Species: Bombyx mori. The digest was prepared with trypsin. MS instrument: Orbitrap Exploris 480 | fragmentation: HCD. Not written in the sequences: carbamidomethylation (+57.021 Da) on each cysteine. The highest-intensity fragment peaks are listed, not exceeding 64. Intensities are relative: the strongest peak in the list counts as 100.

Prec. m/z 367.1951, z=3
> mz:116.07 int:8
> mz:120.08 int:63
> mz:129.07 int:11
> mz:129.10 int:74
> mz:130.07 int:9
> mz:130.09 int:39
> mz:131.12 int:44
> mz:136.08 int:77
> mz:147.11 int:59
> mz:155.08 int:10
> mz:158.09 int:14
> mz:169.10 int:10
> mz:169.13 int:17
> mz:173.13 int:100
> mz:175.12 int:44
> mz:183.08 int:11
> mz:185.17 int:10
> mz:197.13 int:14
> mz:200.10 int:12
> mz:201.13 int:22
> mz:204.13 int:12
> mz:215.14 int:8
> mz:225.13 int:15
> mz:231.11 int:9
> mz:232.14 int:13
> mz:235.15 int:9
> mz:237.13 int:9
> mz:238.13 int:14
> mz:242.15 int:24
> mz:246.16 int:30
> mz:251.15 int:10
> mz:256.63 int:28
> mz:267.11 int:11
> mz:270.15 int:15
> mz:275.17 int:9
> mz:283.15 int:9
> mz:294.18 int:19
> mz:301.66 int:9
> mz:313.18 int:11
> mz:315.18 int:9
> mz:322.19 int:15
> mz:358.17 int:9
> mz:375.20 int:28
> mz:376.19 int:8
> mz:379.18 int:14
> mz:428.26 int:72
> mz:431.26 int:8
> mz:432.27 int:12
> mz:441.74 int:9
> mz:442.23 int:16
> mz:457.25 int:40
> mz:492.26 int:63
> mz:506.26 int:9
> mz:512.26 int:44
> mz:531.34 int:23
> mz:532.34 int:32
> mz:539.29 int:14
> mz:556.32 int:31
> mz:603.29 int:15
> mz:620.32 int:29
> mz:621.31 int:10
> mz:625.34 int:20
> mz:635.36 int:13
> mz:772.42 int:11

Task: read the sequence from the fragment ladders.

The precursor ion (m/z 367.1951, charge 3+) has a neutral mass of 1098.563 Da.

Here is the y series, read from the C-terminus and starting from water plus a proton (19.018):
y1 175.12: +156.10 = R
y2 246.16: +71.04 = A
y3 375.20: +129.04 = E
y4 512.26: +137.06 = H
y5 625.34: +113.08 = L/I
y6 772.42: +147.08 = F
What is left from the last y ion to MH+: 327.15 = unidentified residues

Partial sequence: [327.15]FLHEAR. L stands for leucine or isoleucine, which have the same mass.

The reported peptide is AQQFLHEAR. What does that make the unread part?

AQQ weighs 327.154, for the gap of 327.15.
The whole peptide comes to 1098.557 Da, against 1098.563 measured.

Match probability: 0.99
Labelled peaks: 120.08 [Imm-F], 158.09 [y1-NH3], 175.12 [y1], 183.08 [b2-NH3], 200.10 [b2], 246.16 [y2], 256.63 [y4^2], 313.18 [y5^2], 358.17 [y3-NH3], 375.20 [y3], 441.74 [y7-H2O^2], 442.23 [y7-NH3^2], 506.26 [y8-NH3^2], 512.26 [y4], 625.34 [y5], 772.42 [y6]